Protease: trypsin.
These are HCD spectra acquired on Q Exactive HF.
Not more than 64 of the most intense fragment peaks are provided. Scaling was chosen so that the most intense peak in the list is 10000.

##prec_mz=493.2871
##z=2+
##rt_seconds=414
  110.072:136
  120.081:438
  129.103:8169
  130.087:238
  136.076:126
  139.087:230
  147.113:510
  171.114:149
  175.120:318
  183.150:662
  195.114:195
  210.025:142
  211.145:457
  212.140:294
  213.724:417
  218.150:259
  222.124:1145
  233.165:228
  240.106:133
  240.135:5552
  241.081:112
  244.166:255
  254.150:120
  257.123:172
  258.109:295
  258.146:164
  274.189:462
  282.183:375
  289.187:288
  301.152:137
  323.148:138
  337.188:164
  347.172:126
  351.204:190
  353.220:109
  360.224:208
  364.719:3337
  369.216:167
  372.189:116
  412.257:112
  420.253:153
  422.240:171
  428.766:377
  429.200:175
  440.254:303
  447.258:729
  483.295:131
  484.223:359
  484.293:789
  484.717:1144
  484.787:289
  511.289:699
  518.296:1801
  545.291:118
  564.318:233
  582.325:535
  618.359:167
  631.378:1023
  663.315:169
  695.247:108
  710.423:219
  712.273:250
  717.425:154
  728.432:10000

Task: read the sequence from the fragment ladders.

Precursor neutral mass is 984.560 Da (m/z 493.2871, charge state 2+).

Take water plus a proton (19.018) as the start and read the y series from the C-terminus:
y1 147.113: +128.095 = K
y2 218.150: +71.037 = A
y3 289.187: +71.037 = A
y4 360.224: +71.037 = A
y5 447.258: +87.034 = S
y6 518.296: +71.038 = A
y7 631.378: +113.082 = L/I
y8 728.432: +97.054 = P
What remains between the final y ion and the whole peptide (MH+)? 257.13 = perhaps A + W, or E + K, or R + T (order unknown)

Sequence with mass gaps: [257.13]PLASAAAK. L stands for leucine or isoleucine, which have the same mass.

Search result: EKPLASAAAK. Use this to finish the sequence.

257.13 Da is EK, whose residues add up to 257.138.
The whole peptide comes to 984.560 Da, against 984.560 measured.

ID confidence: near certain
Peak labels: 129.103 is y1-H2O, 130.087 is y1-NH3, 147.113 is y1, 183.150 is internal-PL-CO, 211.145 is internal-PL, 218.150 is y2, 240.135 is b2-H2O, 258.146 is b2, 282.183 is internal-PLA, 289.187 is y3, 301.152 is internal-ASAA, 337.188 is b3-H2O, 360.224 is y4, 364.719 is y8 2+, 369.216 is internal-PLAS, 420.253 is y9-NH3 2+, 428.766 is y9 2+, 440.254 is internal-PLASA, 447.258 is y5, 511.289 is internal-PLASAA, 518.296 is y6, 631.378 is y7, 710.423 is y8-H2O, 728.432 is y8